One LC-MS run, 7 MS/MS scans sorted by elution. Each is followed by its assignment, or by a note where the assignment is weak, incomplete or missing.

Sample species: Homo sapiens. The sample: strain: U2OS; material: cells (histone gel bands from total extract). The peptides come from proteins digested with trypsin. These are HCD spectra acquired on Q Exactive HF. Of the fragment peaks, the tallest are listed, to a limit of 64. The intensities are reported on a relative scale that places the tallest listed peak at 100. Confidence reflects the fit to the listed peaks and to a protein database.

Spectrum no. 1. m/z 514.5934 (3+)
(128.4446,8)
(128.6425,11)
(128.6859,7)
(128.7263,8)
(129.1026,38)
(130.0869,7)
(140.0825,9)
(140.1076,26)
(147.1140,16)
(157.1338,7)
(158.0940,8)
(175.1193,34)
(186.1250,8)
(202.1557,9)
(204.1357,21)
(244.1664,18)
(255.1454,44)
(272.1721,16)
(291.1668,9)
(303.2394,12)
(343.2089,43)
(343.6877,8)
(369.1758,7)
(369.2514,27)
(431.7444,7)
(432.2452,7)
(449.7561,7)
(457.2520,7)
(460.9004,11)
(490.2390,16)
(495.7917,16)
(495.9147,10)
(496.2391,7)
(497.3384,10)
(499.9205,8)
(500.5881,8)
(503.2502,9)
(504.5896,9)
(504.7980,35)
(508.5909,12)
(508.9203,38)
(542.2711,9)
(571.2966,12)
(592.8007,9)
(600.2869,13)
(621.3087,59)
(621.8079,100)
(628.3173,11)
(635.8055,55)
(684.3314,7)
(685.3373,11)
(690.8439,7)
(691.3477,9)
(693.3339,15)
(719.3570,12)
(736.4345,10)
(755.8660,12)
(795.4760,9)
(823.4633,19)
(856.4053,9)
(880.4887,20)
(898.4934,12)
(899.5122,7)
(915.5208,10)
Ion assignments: y1 +R (175.1193) | y2 +P (272.1721) | y3 +A (343.2089) | y5 +GG (457.2520) | y7 +GG (571.2966) | y8 +G (628.3173) | y9 +G (685.3373) | y12 +GGG (856.4053) | y14^2+ +GR[+14.0157] (542.2711) | y15^2+ +T (592.8007) | y16^2+ +G (621.3087) | b7^2+ (343.6877) | b16^2+ (600.2869) | b17^2+ +A (635.8055) | b18^2+ +P (684.3314) | y1-NH3 (158.0940) | y2-NH3 (255.1454) | y17-NH3^2+ (690.8439) | y18-NH3^2+ (719.3570) | p-H2O^3+ (508.5909) | p-NH3^3+ (508.9203) | y17-NH3^2+ 13C (691.3477)
Peptide call: SGRGTGR[+14.0157]GGGGGGGGGAPR
Assignment confidence: 85%
Matched intensity: 41%; Species: Homo sapiens; Residues the ladder does not order: S1-R3, G6-R7

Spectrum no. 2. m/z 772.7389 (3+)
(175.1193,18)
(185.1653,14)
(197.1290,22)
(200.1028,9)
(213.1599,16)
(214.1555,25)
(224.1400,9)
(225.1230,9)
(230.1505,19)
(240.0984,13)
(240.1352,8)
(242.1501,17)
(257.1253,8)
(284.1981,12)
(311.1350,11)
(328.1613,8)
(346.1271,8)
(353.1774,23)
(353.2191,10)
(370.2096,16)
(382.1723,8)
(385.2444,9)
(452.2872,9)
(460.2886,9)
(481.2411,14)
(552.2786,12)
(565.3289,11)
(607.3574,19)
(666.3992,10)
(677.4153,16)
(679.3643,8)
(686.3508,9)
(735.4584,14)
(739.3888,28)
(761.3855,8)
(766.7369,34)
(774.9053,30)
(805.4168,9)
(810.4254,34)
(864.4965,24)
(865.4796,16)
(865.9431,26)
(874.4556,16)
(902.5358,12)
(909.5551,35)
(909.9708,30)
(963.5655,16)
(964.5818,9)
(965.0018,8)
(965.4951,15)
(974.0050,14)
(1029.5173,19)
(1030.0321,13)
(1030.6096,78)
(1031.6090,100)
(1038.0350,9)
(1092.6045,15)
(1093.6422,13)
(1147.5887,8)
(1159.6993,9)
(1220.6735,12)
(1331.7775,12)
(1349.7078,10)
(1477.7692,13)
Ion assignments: y1 +R (175.1193) | y3 +TK[+56.0262] (460.2886) | y4 +F (607.3574) | y5 +K (735.4584) | y6 +E (864.4965) | y7 +V (963.5655) | y8 +E (1092.6045) | y9 +Q (1220.6735) | y10 +E (1349.7078) | y12 +GA (1477.7692) | y12^2+ (739.3888) | y13^2+ +A (774.9053) | y14^2+ +A (810.4254) | y15^2+ +Q (874.4556) | y16^2+ +A (909.9708) | y17^2+ +Q (974.0050) | y18^2+ +Q (1038.0350) | b2 +QL (242.1501) | b3 +Q (370.2096) | y15-NH3^2+ (865.9431) | y17-H2O^2+ (965.0018) | y17-NH3^2+ (965.4951) | y18-NH3^2+ (1029.5173) | b2-H2O (224.1400) | b2-NH3 (225.1230) | b4-NH3 (481.2411) | b5-NH3 (552.2786) | a2 (214.1555) | p-H2O^3+ (766.7369) | internal QA (200.1028) | internal QQ (257.1253) | internal QQA (328.1613)
Peptide call: QLQQAQAAGAEQEVEKFTK[+56.0262]R
Assignment confidence: 90%
Matched intensity: 49%; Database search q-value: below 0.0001; Species: Homo sapiens; Residues the ladder does not order: Q1-L2, G9-A10, T18-K19

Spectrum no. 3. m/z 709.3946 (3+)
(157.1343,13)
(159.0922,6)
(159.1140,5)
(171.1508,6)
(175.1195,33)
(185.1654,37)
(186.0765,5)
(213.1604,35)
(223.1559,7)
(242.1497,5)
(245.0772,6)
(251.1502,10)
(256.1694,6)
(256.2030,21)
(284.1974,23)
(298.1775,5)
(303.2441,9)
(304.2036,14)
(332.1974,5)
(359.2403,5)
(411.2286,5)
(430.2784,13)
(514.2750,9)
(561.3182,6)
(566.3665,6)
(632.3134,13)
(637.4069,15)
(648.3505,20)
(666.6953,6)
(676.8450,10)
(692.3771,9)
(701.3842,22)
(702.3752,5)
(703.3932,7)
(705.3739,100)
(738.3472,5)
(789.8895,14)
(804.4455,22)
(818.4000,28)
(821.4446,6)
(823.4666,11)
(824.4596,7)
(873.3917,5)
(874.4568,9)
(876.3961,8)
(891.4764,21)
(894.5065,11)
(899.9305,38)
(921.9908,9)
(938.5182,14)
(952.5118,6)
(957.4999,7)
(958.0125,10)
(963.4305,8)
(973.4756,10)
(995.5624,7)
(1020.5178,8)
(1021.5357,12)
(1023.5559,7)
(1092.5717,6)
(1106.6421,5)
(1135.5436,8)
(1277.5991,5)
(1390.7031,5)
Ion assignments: y1 +R (175.1195) | y2 +K[+56.0262] (359.2403) | y3 +A (430.2784) | y4 +M (561.3182) | y5 +S (648.3505) | y6 +G (705.3739) | y7 +V (804.4455) | y8 +S (891.4764) | y9 +E (1020.5178) | y10 +D (1135.5436) | y13 +LAA (1390.7031) | y18^2+ (921.9908) | b2 +IV (213.1604) | b3 +A (284.1974) | b6 +PGK (566.3665) | a2 (185.1654) | a3 (256.2030) | p-H2O^3+ (703.3932) | internal DE (245.0772)
Peptide call: IVAPGKGILAADESVGSMAK[+56.0262]R
Assignment confidence: 90%
Matched intensity: 47%; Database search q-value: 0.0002; Species: Homo sapiens; Residues the ladder does not order: I1-V2, P4-K6, G7-I8, L9-A11

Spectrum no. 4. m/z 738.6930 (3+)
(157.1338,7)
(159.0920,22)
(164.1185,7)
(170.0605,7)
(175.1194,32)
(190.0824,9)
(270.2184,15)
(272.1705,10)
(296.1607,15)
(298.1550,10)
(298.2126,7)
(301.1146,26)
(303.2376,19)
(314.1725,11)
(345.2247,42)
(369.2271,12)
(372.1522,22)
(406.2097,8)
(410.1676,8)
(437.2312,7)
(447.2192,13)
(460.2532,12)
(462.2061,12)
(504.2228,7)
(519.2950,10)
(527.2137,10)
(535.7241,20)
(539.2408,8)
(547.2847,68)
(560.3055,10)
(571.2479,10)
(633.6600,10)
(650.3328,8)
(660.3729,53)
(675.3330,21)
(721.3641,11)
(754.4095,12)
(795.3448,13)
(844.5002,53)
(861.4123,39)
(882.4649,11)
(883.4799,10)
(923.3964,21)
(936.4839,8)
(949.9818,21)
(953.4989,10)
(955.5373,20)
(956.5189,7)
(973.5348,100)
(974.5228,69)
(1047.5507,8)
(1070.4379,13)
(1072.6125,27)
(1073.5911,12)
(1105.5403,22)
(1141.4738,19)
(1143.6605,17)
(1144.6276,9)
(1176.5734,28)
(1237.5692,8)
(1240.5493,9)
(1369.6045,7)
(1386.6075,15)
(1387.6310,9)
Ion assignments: y1 +R (175.1194) | y3 +GI (345.2247) | y4 +D (460.2532) | y5 +S (547.2847) | y6 +L (660.3729) | y8 +EK[+57.0215] (974.5228) | y9 +V (1073.5911) | y10 +A (1144.6276) | b3 +WLH (437.2312) | b6 +NED (795.3448) | b7 +Q (923.3964) | b7^2+ (462.2061) | b8 +M[+15.9949] (1070.4379) | b8^2+ (535.7241) | b9 +A (1141.4738) | b9^2+ (571.2479) | b10 +V (1240.5493) | b11 +E (1369.6045) | y8-H2O (956.5189) | b8-NH3^2+ (527.2137) | imm W (159.0920)
Peptide call: WLHNEDQM[+15.9949]AVEK[+57.0215]LSDGIR
Assignment confidence: 80%
Other possibilities: WLHNEDQM[+15.9949]AVE[+57.0215]KLSDGIR - 10%
The doubt is over which residue is modified.
Species: Homo sapiens

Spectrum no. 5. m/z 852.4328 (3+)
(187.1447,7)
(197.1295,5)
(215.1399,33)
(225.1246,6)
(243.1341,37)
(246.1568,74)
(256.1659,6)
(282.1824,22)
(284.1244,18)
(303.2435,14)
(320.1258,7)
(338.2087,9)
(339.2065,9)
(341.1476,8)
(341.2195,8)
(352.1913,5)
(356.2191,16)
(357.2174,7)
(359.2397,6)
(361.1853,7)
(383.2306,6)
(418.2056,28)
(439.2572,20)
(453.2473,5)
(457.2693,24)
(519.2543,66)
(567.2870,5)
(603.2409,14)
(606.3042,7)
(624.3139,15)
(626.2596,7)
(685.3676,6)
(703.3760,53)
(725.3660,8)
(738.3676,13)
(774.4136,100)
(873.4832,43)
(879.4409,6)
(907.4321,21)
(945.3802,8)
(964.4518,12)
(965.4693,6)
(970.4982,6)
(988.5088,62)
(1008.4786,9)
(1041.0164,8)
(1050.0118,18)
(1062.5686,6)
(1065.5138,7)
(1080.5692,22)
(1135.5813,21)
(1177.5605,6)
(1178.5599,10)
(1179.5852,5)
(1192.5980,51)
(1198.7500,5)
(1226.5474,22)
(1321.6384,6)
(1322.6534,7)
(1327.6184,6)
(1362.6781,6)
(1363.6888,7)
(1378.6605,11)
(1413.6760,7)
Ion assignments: y2 +AR (246.1568) | y3 +D (361.1853) | y4 +G (418.2056) | y5 +T (519.2543) | y6 +K[+56.0262] (703.3760) | y6^2+ (352.1913) | y7 +A (774.4136) | y8 +V (873.4832) | y9 +D (988.5088) | y10 +F (1135.5813) | y11 +G (1192.5980) | y12 +E (1321.6384) | y13 +G (1378.6605) | y14^2+ +P (738.3676) | y22^2+ (1050.0118) | b2 +EL (243.1341) | b3 +I (356.2191) | b4 +T (457.2693) | b12 (1080.5692) | b15 +PGE (1363.6888) | y6-H2O (685.3676) | y9-H2O (970.4982) | y22-H2O^2+ (1041.0164) | b2-H2O (225.1246) | b3-H2O (338.2087) | b4-H2O (439.2572) | b12-H2O (1062.5686) | a2 (215.1399) | internal AK[+56.0262] (256.1659) | internal PK[+56.0262] (282.1824) | internal PGE (284.1244) | internal GFD (320.1258) | internal PK[+56.0262]G (339.2065) | internal GPGE (341.1476) | internal AK[+56.0262]T (357.2174) | internal TPK[+56.0262] (383.2306) | internal PK[+56.0262]GGG (453.2473) | internal PGEGFD (603.2409)
Peptide call: ELITPK[+56.0262]GGGGGGPGEGFDVAK[+56.0262]TGDAR
Assignment confidence: 85%
Matched intensity: 79%; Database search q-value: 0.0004; Species: Homo sapiens; Residues the ladder does not order: E1-L2, P5-G12, A25-R26

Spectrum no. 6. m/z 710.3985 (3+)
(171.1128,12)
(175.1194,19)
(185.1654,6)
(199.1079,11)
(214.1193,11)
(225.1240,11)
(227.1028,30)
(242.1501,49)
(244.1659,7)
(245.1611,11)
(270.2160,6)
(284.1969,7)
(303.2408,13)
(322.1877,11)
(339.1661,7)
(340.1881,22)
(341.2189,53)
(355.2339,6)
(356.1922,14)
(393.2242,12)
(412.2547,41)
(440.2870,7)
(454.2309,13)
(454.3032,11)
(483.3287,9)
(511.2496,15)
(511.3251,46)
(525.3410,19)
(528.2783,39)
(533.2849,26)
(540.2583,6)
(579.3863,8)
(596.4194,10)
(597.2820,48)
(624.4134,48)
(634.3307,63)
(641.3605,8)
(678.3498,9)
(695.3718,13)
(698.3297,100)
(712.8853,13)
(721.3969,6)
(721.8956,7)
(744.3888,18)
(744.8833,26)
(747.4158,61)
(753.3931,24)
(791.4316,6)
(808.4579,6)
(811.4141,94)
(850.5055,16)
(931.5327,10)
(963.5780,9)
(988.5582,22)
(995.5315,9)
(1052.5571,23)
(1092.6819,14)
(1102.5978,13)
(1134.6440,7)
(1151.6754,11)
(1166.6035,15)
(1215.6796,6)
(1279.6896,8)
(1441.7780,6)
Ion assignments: y1 +R (175.1194) | y2 +F (322.1877) | y3 +A (393.2242) | y4 +M[+15.9949] (540.2583) | y5 +G (597.2820) | y6 +T (698.3297) | y7 +L (811.4141) | y8 +K[+56.0262] (995.5315) | y9 +G (1052.5571) | y10 +N (1166.6035) | y11 +L (1279.6896) | y13^2+ +PE (753.3931) | b2 +AV (171.1128) | b4 +GK[+56.0262] (412.2547) | b5 +V (511.3251) | b6 +I (624.4134) | b8 +PE (850.5055) | b9 +L (963.5780) | b11 +NG (1134.6440) | y5-CH4SO (533.2849) | y6-CH4SO (634.3307) | y7-CH4SO (747.4158) | y8-CH4SO (931.5327) | y9-CH4SO (988.5582) | y10-CH4SO (1102.5978) | y11-CH4SO (1215.6796) | y13-CH4SO (1441.7780) | y13-CH4SO^2+ (721.3969) | y13-H2O^2+ (744.3888) | y13-NH3^2+ (744.8833) | a5 (483.3287) | internal PE-CO (199.1079) | internal PE (227.1028) | internal GK[+56.0262] (242.1501) | internal K[+56.0262]V (284.1969) | internal IPE (340.1881) | internal VGK[+56.0262] (341.2189) | internal GK[+56.0262]L (355.2339) | internal NGK[+56.0262] (356.1922) | internal VGK[+56.0262]V (440.2870) | internal PELN (454.2309) | internal GK[+56.0262]VI (454.3032) | internal PELNG (511.2496) | internal PELNGK[+56.0262] (695.3718) | y13-CH4SO^2+ 13C (721.8956)
Peptide call: AVGK[+56.0262]VIPELNGK[+56.0262]LTGM[+15.9949]AFR
Assignment confidence: 90%
Matched intensity: 83%; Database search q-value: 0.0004; Species: Homo sapiens; Residues the ladder does not order: A1-V2, G3-K4, P7-E8

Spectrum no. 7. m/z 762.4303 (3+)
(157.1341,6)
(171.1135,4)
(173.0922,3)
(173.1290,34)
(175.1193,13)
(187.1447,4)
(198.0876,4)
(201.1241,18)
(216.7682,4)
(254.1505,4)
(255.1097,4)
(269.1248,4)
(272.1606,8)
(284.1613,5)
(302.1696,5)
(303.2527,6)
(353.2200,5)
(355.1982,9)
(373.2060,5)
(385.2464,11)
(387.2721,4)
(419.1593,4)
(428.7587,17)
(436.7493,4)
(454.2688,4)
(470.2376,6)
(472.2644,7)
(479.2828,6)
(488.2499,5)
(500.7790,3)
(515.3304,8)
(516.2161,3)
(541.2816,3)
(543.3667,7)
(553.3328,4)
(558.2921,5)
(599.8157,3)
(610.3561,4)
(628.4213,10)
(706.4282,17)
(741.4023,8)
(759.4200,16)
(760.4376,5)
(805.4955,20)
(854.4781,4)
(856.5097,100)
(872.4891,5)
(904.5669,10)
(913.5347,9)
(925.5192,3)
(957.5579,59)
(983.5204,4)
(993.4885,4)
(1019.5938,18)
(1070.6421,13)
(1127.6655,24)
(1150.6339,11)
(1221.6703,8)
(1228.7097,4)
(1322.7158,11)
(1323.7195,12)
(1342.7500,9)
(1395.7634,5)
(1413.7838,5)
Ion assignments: y1 +R (175.1193) | y3 +VI (387.2721) | y4 +Q (515.3304) | y5 +L (628.4213) | y7 +PM (856.5097) | y7^2+ (428.7587) | y8 +T (957.5579) | y8^2+ (479.2828) | y9 +I (1070.6421) | y10 +G (1127.6655) | y11 +T (1228.7097) | y13 +GG (1342.7500) | y14 +A (1413.7838) | b2 +TV (201.1241) | b3 +K[+56.0262] (385.2464) | b8 (872.4891) | b8^2+ (436.7493) | b9^2+ +A (472.2644) | b10^2+ +G (500.7790) | b4-H2O (454.2688) | b5-H2O (553.3328) | b6-H2O (610.3561) | b7-H2O (741.4023) | b8-H2O (854.4781) | b9-H2O (925.5192) | b10-NH3 (983.5204) | b13-NH3^2+ (599.8157) | a2 (173.1290) | internal GI (171.1135) | internal K[+56.0262]S-H2O (254.1505) | internal K[+56.0262]S (272.1606) | internal TGIT (373.2060)
Peptide call: TVK[+56.0262]SVGMIAGGTGITPMLQVIR
Assignment confidence: 90%
Matched intensity: 63%; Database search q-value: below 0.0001; Species: Homo sapiens; Residues the ladder does not order: T1-V2, S4-I8, P16-M17, V20-I21